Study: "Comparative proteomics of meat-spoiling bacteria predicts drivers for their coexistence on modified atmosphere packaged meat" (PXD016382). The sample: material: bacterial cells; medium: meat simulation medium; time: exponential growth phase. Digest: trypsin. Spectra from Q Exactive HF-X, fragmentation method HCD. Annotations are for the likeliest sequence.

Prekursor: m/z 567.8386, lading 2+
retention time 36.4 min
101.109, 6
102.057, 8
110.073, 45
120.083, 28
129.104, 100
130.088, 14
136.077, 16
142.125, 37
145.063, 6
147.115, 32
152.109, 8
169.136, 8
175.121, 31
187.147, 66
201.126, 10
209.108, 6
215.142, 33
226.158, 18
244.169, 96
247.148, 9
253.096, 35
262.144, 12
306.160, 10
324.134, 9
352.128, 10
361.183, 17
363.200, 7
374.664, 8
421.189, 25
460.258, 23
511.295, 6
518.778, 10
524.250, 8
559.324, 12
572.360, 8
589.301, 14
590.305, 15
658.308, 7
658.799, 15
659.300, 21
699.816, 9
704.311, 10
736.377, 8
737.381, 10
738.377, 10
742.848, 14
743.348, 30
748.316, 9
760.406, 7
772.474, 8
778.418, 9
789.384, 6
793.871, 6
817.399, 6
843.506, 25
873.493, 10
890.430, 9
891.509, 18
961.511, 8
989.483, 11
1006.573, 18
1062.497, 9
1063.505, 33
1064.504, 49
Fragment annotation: y1 147.115, y2 244.169, y8 772.474, y9 843.506, y10 1006.573, b8 778.418, b9 891.509, y1-H2O 129.104, y1-NH3 130.088, y2-H2O 226.158, b8-H2O 760.406, b9-H2O 873.493, a1 101.109, precursor-NH3++ 559.324, Y immonium 136.077
Sequences that fit: {"KYASLGASIPK": "99%"}
Molecular formula: C52H87N13O15 | Mass error: +16.0 ppm | Matched intensity: 33% | Bond coverage: 6 of 10 | Source protein: ATP-dependent zinc metalloprotease FtsH (ftsH, A0A1D2KGM4) | Position in protein: 196-206 | Organism: Brochothrix thermosphacta | Precursor neutral mass: 1133.663 Da | Order not shown by the fragments: S4-S8